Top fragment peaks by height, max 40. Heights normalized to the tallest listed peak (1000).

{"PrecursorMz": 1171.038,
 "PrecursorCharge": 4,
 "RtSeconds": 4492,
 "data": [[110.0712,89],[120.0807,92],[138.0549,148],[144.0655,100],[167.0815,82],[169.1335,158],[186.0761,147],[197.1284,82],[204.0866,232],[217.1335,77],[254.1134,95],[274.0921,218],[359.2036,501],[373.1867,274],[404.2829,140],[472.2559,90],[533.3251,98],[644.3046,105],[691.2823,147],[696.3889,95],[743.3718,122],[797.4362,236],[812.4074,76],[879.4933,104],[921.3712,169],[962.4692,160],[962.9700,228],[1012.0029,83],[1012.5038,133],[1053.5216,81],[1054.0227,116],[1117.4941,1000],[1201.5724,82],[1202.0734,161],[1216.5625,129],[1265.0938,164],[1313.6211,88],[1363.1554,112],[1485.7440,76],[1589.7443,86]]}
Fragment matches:
mz,ion
1117.4941,y10
359.2036,y3
373.1867,internal PFQ
797.4362,b4
962.9700,b14++ isotope
921.3712,y8
1202.0734,b18++ isotope
962.4692,b14++
169.1335,internal PV-CO
691.2823,y6
404.2829,b1
1012.5038,b15++ isotope
1216.5625,y11
1054.0227,b16-H2O++ isotope
533.3251,b2
696.3889,b3
120.0807,immonium F
472.2559,internal PFQV
110.0712,immonium H
1012.0029,b15++
197.1284,internal PV
1201.5724,b18++
1053.5216,b16-H2O++
1485.7440,b10
Best hit: [+304.2071]-VEYTPYEEGLHSVDVTYDGSPVPSS[+79.9663]PFQVPVTEGC[+57.0215]DPSR, weak or [+304.2071]-VEYTPYEEGLHSVDVTYDGS[+79.9663]PVPSSPFQVPVTEGC[+57.0215]DPSR, very weak or [+304.2071]-VEYTPYEEGLHSVDVTYDGSPVPS[+79.9663]SPFQVPVTEGC[+57.0215]DPSR, very weak
From protein: Filamin-A (FLNA, P21333)

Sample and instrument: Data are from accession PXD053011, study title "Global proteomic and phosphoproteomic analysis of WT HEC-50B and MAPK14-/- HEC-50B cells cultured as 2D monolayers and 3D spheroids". Organism of origin: Homo sapiens. Conditions of this sample: strain: HEC-50B; material: cells; time: 12 days culture; extract: phosphopeptides (Fe-NTA enrichment); mixed conditions: wild type and MAPK14 knockout, 2D monolayer and 3D spheroid; fraction: 4. Enzyme used for proteolysis: trypsin. Data were collected with HCD fragmentation on Orbitrap Exploris 480.